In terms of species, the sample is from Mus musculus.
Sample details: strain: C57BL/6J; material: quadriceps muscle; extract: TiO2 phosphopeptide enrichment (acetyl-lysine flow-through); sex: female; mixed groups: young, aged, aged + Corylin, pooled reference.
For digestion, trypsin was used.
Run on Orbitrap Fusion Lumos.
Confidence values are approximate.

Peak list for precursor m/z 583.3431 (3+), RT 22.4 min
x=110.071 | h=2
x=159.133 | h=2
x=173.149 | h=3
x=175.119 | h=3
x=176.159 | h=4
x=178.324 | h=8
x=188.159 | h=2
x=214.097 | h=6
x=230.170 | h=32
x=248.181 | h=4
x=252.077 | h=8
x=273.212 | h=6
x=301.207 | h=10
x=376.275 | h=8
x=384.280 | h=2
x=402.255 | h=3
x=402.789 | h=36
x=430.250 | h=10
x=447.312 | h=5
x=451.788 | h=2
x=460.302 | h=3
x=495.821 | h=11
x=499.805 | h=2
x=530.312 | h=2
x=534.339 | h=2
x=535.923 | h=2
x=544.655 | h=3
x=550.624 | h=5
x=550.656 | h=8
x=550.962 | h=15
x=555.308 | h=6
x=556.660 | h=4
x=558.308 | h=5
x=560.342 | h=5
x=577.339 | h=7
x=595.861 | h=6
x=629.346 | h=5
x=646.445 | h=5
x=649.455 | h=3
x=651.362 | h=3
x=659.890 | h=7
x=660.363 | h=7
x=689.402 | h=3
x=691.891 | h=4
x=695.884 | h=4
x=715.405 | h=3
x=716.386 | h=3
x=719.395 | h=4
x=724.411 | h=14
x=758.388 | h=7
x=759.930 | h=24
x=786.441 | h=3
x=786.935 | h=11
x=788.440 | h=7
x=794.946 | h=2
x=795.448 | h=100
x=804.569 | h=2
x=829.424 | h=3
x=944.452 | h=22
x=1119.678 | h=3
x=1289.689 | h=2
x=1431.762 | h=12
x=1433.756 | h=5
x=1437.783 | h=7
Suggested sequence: [TMT6plex]-ASGPSSP[Oxidation]DK[TMT6plex]AK[TMT6plex] [likely]
Measured neutral mass: 1747.007 Da
Fragment matches: y1 = 376.28, y2 = 447.31, y3 = 804.57, y3++ = 402.79, y4++ = 460.30, y6 = 1119.68, y6++ = 560.34, y10++ = 724.41, b1 = 301.21, b5 = 629.35, b7 = 829.42, b8 = 944.45, b9++ = 651.36, y4-NH3++ = 451.79, y10-H2O++ = 715.41, a1 = 273.21, precursor-H2O+++ = 577.34, cleaved tag = 230.17